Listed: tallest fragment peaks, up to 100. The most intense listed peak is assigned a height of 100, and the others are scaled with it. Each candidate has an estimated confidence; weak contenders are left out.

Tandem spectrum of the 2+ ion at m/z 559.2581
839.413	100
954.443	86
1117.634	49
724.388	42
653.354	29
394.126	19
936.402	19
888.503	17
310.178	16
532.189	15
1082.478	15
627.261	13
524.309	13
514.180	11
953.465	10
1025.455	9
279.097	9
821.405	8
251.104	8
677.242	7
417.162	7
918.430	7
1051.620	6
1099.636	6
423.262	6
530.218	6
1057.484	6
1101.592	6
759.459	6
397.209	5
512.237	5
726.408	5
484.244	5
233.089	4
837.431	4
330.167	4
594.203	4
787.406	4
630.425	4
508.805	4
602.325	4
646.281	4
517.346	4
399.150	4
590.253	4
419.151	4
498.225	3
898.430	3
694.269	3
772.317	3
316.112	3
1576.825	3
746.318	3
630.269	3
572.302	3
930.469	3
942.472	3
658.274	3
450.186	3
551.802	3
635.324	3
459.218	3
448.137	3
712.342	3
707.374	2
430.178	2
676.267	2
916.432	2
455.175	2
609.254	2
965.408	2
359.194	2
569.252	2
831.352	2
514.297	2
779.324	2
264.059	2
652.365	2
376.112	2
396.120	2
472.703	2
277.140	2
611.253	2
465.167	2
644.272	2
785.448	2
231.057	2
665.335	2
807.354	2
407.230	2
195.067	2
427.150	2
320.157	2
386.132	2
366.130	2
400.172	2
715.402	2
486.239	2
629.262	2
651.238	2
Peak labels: 251.10 is a2+ | 279.10 is b2+ | 310.18 is y2+ | 316.11 is int. DAQ[+0.9840] | 366.13 is a3+ | 376.11 is b3-H2O+ | 394.13 is b3+ | 417.16 is int. DAQ[+0.9840]T | 423.26 is y3+ | 465.17 is b4+ | 524.31 is y4+ | 594.20 is b5+ | 653.35 is y5+ | 677.24 is b6-H2O+ | 707.37 is y6-NH3+ | 724.39 is y6+ | 821.41 is y7-H2O+ | 839.41 is y7+ | 954.44 is y8+
Peptide: YDDAQ[+0.9840]TIYK
Probability: 99%
Runners-up: nothing close
Mods: deamidation on Q5 | Calculated mass: 1116.4975 Da | Mass error: +3.7 ppm | Bonds covered: 7 of 8 | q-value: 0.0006 | Source protein: Starch-binding associating with outer membrane (SAMN05444388_103394, A0A1M5LA70) | Protein positions: 169-177 | Order not shown by the fragments: Y8-K9

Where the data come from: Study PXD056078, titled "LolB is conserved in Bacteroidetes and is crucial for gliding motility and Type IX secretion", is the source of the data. The sample was prepared from Flavobacterium johnsoniae. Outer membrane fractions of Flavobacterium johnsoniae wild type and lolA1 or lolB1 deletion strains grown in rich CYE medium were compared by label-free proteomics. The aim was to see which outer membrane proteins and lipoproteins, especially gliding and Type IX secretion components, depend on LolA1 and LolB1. Proteins were cut into peptides with trypsin. Measured on timsTOF Pro.